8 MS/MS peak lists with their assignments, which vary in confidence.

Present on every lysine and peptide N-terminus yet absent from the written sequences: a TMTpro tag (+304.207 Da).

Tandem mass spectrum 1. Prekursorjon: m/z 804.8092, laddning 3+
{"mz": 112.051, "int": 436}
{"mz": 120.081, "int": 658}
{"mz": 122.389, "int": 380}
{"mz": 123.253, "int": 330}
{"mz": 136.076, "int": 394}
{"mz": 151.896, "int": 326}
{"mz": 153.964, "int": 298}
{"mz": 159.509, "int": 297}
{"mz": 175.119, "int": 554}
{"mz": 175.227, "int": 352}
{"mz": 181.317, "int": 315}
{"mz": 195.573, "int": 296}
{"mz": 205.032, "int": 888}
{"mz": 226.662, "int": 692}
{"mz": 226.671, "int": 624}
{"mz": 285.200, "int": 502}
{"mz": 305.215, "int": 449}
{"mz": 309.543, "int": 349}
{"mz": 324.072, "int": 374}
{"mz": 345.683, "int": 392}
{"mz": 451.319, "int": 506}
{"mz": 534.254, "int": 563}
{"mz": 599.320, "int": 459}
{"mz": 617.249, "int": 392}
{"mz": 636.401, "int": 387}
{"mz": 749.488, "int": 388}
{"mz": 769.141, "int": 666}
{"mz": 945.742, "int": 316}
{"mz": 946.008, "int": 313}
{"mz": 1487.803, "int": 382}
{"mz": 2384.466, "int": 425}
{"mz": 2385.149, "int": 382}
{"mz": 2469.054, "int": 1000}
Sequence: not identified

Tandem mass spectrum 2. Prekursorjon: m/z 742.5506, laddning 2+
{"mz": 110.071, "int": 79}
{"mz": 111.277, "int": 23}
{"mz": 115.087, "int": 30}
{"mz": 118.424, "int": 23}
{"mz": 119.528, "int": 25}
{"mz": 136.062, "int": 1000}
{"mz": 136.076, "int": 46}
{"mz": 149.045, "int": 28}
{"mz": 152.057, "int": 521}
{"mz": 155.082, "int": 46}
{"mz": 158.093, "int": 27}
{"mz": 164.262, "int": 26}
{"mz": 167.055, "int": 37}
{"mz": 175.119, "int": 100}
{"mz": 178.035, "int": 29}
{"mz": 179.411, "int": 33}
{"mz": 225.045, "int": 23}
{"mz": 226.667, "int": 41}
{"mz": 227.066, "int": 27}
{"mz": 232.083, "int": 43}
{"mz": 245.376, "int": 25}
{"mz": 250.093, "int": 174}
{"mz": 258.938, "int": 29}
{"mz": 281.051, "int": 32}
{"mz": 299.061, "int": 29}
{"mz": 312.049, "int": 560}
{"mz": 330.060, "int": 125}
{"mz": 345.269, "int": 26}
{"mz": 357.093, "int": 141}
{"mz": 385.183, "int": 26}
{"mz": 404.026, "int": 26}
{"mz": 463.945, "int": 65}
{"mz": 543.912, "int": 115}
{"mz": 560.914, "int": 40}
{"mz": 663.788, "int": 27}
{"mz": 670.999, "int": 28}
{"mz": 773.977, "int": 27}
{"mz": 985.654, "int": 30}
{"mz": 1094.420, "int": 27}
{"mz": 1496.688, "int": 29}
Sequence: unassigned

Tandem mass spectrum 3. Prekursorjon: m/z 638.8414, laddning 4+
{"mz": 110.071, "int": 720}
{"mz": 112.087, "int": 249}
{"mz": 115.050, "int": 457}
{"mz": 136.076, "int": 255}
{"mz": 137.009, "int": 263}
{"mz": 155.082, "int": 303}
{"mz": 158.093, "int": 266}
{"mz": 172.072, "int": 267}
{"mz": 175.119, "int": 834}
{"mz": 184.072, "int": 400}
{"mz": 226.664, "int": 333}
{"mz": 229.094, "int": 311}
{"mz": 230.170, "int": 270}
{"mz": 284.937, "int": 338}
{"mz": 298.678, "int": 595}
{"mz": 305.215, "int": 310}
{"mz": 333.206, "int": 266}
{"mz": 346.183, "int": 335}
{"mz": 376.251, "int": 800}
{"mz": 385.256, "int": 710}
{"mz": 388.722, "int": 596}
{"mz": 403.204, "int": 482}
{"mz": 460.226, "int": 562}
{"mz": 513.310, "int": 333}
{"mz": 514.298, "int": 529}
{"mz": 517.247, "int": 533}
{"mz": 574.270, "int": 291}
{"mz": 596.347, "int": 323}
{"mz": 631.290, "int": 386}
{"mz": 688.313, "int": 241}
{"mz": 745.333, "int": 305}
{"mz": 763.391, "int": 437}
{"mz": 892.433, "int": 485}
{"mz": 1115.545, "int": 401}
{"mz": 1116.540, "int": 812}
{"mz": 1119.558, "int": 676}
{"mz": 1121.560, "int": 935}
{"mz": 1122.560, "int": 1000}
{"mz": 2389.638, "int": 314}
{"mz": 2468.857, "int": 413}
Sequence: unassigned

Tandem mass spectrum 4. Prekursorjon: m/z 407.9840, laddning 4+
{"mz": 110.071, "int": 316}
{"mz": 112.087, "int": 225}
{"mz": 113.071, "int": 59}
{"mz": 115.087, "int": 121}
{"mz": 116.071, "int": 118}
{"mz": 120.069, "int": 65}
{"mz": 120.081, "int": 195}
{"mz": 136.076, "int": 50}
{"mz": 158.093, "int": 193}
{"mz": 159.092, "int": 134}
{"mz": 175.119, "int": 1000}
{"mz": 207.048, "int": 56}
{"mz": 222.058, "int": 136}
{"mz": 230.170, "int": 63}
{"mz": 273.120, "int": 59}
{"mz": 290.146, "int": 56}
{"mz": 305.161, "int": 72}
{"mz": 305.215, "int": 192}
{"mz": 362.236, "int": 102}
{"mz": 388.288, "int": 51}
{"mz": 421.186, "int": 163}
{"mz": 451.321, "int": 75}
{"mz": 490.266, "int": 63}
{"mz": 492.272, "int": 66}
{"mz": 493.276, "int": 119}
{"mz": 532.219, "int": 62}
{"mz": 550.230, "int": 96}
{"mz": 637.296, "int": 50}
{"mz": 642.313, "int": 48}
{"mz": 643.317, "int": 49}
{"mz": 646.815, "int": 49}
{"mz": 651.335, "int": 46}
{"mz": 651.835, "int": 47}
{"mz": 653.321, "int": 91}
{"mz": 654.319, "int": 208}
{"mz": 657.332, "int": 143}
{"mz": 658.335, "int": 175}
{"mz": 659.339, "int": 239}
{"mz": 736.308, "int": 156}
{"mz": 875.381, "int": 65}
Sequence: KRWEMDR, probability 98%
Formula: C59[13C]14H119N17[15N]4O18S | Precursor mass error: -2.7 ppm | Protein: Suppressor of SWI4 1 homolog (PPAN, Q9NQ55)
Peak annotations: 112.09 immonium R-NH3 | 158.09 y1-NH3 | 159.09 immonium W | 175.12 y1 | 273.12 y2-NH3 | 290.15 y2 | 305.22 cleaved tag | 421.19 y3 | 532.22 y4-H2O | 550.23 y4 | 736.31 y5 | 875.38 y6-NH3

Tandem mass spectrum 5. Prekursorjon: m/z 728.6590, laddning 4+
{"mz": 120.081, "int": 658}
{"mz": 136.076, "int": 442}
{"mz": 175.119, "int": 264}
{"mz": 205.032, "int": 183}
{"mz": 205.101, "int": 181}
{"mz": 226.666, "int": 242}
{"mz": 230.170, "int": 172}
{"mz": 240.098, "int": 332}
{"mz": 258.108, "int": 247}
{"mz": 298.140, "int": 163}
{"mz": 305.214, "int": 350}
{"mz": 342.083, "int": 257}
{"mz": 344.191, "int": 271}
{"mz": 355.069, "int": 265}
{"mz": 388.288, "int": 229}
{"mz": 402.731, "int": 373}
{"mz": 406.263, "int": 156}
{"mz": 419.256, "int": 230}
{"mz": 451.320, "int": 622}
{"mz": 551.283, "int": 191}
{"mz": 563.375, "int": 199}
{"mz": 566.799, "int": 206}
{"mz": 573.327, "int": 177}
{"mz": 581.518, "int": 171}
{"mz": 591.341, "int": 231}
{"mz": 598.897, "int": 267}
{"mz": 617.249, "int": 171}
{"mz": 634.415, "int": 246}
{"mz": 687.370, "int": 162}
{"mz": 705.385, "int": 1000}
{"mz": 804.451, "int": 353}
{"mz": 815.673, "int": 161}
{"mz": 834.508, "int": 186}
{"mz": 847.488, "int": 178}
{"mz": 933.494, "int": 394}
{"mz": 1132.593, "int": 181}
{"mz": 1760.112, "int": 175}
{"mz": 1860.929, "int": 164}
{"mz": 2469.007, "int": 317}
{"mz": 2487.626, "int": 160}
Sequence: none found

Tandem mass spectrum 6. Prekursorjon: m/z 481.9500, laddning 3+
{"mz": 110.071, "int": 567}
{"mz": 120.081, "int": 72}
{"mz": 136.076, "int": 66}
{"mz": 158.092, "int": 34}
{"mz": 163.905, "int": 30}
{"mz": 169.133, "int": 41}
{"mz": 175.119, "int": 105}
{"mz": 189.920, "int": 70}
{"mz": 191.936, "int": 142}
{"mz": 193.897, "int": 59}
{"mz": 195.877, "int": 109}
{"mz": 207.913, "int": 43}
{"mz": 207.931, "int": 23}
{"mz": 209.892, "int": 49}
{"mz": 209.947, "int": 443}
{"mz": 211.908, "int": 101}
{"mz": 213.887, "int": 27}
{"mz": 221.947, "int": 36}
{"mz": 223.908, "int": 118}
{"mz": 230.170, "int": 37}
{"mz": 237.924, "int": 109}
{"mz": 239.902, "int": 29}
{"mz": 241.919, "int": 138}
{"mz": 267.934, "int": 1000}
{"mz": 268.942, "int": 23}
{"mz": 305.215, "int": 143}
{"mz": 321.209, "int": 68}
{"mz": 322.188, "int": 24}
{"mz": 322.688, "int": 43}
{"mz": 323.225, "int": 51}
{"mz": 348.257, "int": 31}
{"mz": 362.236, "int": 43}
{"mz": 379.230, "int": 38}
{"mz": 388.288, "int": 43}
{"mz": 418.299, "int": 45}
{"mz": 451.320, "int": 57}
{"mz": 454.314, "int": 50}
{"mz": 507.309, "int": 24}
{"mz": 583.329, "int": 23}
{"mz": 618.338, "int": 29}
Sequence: LPDGLCRLPR, probability 55%
Peak annotations: 158.09 y1-NH3 | 175.12 y1 | 305.22 cleaved tag | 322.69 y5 2+ | 379.23 y6 2+ | 418.30 b1

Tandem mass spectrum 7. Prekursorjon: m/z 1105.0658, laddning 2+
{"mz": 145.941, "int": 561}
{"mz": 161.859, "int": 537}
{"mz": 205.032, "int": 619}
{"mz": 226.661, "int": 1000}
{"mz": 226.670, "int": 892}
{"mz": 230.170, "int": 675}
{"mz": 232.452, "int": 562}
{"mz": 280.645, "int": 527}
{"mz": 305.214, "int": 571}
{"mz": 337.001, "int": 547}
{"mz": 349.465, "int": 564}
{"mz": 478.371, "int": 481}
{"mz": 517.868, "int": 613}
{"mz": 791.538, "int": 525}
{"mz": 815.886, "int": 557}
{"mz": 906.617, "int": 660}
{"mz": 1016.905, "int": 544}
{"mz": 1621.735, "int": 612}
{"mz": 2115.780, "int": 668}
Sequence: DEEEEEVAERTHK, probability 60%
Peak annotations: 305.21 cleaved tag | 1621.74 b11

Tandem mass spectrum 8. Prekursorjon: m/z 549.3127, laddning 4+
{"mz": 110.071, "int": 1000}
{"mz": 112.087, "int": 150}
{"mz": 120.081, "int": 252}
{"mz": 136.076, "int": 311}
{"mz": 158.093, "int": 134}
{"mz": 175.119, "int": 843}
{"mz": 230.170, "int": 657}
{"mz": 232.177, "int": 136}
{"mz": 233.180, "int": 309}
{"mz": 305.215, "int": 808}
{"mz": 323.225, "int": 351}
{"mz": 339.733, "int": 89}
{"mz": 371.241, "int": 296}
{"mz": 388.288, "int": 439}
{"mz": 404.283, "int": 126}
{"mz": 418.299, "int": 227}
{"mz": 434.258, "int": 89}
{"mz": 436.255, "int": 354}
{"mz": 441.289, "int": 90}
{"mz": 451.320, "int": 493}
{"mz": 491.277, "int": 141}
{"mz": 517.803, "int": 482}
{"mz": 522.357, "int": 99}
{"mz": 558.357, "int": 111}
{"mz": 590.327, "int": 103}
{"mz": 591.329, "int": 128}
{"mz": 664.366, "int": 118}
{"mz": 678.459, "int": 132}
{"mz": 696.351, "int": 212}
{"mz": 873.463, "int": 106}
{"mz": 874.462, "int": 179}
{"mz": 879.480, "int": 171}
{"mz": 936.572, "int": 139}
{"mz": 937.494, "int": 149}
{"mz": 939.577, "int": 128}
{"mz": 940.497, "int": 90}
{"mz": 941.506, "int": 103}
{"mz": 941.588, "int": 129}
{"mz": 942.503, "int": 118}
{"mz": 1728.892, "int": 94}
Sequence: unidentified

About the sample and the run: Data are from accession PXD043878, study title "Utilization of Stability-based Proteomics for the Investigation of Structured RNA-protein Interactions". Sample species: Homo sapiens. Conditions of this sample: strain: LNCaP; material: nuclear lysate. The enzyme used for digestion was trypsin. Measured on Orbitrap Exploris 480 (HCD).